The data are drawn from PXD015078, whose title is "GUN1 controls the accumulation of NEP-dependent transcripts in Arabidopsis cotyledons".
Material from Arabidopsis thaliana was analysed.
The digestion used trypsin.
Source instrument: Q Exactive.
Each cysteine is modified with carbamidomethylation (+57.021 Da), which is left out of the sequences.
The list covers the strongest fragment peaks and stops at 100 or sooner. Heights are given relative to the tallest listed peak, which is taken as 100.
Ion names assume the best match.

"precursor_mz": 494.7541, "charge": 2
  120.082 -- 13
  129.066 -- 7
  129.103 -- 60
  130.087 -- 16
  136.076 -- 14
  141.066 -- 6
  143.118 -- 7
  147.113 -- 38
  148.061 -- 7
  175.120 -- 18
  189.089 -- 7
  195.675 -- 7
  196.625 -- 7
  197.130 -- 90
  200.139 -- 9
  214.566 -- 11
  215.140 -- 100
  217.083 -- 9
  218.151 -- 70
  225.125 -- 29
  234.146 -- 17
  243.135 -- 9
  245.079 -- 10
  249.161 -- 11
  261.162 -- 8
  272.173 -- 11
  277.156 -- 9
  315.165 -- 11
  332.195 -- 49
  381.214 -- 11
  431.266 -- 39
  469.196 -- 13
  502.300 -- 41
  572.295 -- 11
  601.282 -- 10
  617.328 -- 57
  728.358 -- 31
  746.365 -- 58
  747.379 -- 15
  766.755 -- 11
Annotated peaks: [(147.113, "y1 +K"), (218.151, "y2 +A"), (332.195, "y3 +N"), (431.266, "y4 +V"), (502.300, "y5 +A"), (617.328, "y6 +D"), (746.365, "y7 +E"), (243.135, "b2 +EL"), (129.103, "y1-H2O"), (130.087, "y1-NH3"), (200.139, "y2-H2O"), (315.165, "y3-NH3"), (728.358, "y7-H2O"), (225.125, "b2-H2O"), (469.196, "b4-H2O"), (215.140, "a2"), (217.083, "ED-CO internal"), (245.079, "ED internal")]
Peptide candidates:
- ELEDAVNAK, probability 0.99
PTMs: none | Formula: C41H69N11O17 | Calculated mass: 987.4873 Da | Error: +6.4 ppm | Measured neutral mass: 987.494 Da | Residues the ladder does not order: E1-L2